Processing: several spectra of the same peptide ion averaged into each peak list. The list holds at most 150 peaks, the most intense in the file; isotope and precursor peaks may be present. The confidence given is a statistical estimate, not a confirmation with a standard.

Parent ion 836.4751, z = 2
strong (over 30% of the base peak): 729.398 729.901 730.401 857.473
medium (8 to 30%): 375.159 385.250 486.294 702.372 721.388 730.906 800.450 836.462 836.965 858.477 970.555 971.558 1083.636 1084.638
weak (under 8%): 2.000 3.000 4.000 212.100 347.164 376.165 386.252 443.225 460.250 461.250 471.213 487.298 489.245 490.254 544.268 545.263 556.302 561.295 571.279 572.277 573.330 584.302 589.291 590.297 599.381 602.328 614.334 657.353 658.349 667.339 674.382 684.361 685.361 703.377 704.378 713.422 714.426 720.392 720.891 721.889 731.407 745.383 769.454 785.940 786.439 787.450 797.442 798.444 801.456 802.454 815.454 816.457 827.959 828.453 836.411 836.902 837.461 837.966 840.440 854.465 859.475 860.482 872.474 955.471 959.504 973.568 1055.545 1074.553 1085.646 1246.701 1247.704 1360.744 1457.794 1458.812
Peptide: TLPNYLLGSNLTPIR
Estimated probability: 0.99
Modified residues: none; Matched intensity: 91%; Bonds covered: 12 of 14
What each peak is: 729.398 y13^2+, 729.901 y13^2+ isotope, 857.473 y8, 730.401 y13^2+ 2nd isotope, 858.477 y8 isotope, 970.555 y9, 971.558 y9 isotope, 385.250 y3, 1083.636 y10, 375.159 int PNY, 836.965 p^2+ isotope, 730.906 y13^2+ 3rd isotope, 702.372 b6, 836.462 p^2+, 486.294 y4, 800.450 y7, 721.388 y13-NH3^2+ isotope, 1084.638 y10 isotope, 837.461 p^2+ 2nd isotope, 720.891 y13-NH3^2+, 859.475 y8 2nd isotope, 815.454 b7, 684.361 b6-H2O, 1246.701 y11, 797.442 b7-H2O, 713.422 y6, 589.291 b5, 720.392 y13-H2O^2+, 571.279 b5-H2O, 801.456 y7 isotope, 376.165 int PNY isotope, 798.444 b7-H2O isotope, 658.349 int PNYLLG, 1457.794 y13, 786.439 y14^2+ isotope, 212.100 int PN, 599.381 y5, 1247.704 y11 isotope, 572.277 b5-H2O isotope, 1085.646 y10 2nd isotope, 487.298 y4 isotope, 714.426 y6 isotope, 561.295 a5, 787.450 a7, 785.940 y14^2+, 802.454 y7 2nd isotope, 386.252 y3 isotope, 590.297 b5 isotope, 816.457 b7 isotope, 703.377 b6 isotope, 959.504 b9, 860.482 y8 3rd isotope, 721.889 y13-NH3^2+ 2nd isotope, 1360.744 y12, 1458.812 y13 isotope, 872.474 b8, 840.440 y8-NH3, 854.465 b8-H2O, 674.382 a6, 704.378 b6 2nd isotope, 1055.545 b10-H2O, 837.966 p^2+ 3rd isotope

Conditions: Sample organism: Zea mays. The spectra were recorded with CID fragmentation.